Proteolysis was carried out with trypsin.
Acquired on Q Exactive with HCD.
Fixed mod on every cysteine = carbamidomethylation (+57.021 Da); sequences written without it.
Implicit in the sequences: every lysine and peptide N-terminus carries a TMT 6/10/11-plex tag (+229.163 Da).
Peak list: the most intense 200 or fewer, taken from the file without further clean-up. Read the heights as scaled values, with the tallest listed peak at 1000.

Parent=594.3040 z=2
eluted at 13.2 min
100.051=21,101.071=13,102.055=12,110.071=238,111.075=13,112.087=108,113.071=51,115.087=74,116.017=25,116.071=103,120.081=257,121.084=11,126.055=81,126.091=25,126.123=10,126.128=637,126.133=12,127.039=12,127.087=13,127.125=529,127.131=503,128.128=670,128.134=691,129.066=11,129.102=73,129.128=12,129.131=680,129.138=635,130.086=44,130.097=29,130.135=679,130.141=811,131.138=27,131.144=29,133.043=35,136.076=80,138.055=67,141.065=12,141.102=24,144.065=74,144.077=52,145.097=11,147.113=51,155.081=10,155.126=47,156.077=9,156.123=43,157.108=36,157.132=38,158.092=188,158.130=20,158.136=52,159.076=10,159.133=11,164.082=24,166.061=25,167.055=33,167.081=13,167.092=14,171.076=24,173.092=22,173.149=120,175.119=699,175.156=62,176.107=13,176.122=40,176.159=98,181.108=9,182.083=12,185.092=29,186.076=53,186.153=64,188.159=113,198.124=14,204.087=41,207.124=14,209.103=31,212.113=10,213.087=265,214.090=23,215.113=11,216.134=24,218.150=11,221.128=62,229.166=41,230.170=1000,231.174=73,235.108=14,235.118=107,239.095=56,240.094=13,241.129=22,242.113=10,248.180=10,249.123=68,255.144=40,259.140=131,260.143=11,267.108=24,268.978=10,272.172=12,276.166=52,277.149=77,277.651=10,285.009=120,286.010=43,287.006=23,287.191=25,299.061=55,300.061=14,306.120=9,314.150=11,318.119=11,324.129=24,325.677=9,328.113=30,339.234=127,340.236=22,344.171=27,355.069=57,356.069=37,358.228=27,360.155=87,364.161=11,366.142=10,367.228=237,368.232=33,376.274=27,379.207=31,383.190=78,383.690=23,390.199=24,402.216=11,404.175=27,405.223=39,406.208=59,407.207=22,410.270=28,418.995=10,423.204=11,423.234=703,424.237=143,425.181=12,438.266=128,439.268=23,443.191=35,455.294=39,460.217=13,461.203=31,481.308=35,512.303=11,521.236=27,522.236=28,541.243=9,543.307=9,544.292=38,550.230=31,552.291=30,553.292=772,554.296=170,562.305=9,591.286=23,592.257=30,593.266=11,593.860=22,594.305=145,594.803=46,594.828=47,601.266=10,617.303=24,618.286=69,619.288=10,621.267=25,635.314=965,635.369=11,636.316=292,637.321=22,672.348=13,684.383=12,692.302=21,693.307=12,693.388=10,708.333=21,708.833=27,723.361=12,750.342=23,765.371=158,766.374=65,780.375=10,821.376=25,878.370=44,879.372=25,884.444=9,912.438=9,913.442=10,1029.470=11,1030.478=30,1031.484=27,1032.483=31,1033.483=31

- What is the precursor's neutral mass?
  1186.593 Da, where the mass equals 2 times (m/z − 1.00728).

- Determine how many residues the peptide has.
  Peptide length = 8 residues.

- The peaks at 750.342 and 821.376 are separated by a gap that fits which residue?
  It works out to 71.034, which fits alanine (A) (residue mass 71.037).

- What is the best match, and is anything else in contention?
  HADPDFTR [firm]

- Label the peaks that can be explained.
  y1 +R at 175.12, y2 +T at 276.17, y3 +F at 423.23, y5 +PD at 635.31, y6 +D at 750.34, y7 +A at 821.38, b1 +H at 367.23, b2 +A at 438.27, b3 +D at 553.29, b4++ +P at 325.68, b5 +D at 765.37, b5++ at 383.19, b6 +F at 912.44, y1-H2O at 157.11, y1-NH3 at 158.09, y2-NH3 at 259.14, y3-H2O at 405.22, y3-NH3 at 406.21, y4-NH3 at 521.24, y5-H2O at 617.30, y5-NH3 at 618.29, a1 at 339.23, a2 at 410.27, a6 at 884.44, parent++ at 594.31, int DP-CO at 185.09, int DP at 213.09, int FT-CO at 221.13, int FT at 249.12, int DPD at 328.11, int PDF at 360.16, int PDFT at 461.20, imm. H at 110.07, imm. R-NH3 at 112.09, imm. F at 120.08, intact tag at 230.17, reporter ion at 126.12, reporter ion at 126.13, reporter ion at 126.13, reporter ion at 127.13, reporter ion at 127.13, reporter ion at 128.13, reporter ion at 128.13, reporter ion at 129.13, reporter ion at 129.13, reporter ion at 129.14, reporter ion at 130.14, reporter ion at 130.14, reporter ion at 131.14, reporter ion at 131.14, imm. H 13C at 111.08, imm. F 13C at 121.08, y1 13C at 176.12, int DP 13C at 214.09, intact tag 13C at 231.17, y2-NH3 13C at 260.14, a1 13C at 340.24, b1 13C at 368.23, b5++ 13C at 383.69, y3-NH3 13C at 407.21, y3 13C at 424.24, b2 13C at 439.27, b3 13C at 554.30, parent++ 13C at 594.80, y5-NH3 13C at 619.29, y5 13C at 636.32, y5 13C2 at 637.32, b5 13C at 766.37, b6 13C at 913.44

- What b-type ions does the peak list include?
  b1, b2, b3, b4, b5 and b6.

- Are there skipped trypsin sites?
  No.

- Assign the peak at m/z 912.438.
  The peak at m/z 912.438 belongs to b6, i.e. the first 6 residues (HADPDF), charge 1+.

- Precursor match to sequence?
  The error is +0.1 ppm relative to the theoretical m/z of 594.3040.